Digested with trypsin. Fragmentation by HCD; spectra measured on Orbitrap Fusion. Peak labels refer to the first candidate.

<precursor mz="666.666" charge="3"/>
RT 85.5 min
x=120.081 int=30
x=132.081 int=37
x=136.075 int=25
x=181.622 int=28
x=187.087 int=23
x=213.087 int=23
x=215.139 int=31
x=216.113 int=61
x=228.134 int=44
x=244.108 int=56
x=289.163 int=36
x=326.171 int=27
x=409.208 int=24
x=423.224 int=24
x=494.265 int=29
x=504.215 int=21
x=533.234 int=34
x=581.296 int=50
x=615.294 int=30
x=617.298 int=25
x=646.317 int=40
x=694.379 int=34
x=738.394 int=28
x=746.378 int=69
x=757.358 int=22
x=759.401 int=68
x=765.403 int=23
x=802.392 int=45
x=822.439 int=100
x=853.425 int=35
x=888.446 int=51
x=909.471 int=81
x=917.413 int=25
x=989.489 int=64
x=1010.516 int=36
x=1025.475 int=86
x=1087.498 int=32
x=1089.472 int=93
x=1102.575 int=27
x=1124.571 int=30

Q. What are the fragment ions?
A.
423.224,y3 +FEK
494.265,y4 +A
581.296,y5 +S
694.379,y6 +L
822.439,y8 +GA
909.471,y9 +S
1010.516,y10 +T
1124.571,y11 +N
228.134,b2 +VQ
504.215,b4 +EM[+15.9949]
617.298,b5 +I
757.358,b7-H2O
120.081,immonium F

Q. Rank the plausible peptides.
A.
- VQEM[+15.9949]IGTVNTSGALSAFEK [99%]

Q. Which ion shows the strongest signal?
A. m/z 822.439 is assigned as y8, that is, the last 8 residues (GALSAFEK), charge 1+.

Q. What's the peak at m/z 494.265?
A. Assignment for m/z 494.265: y4, i.e. the last 4 residues (AFEK), charge 1+.

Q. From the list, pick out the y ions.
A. y3, y4, y5, y6, y8, y9, y10 and y11.

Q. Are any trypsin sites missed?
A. No, none.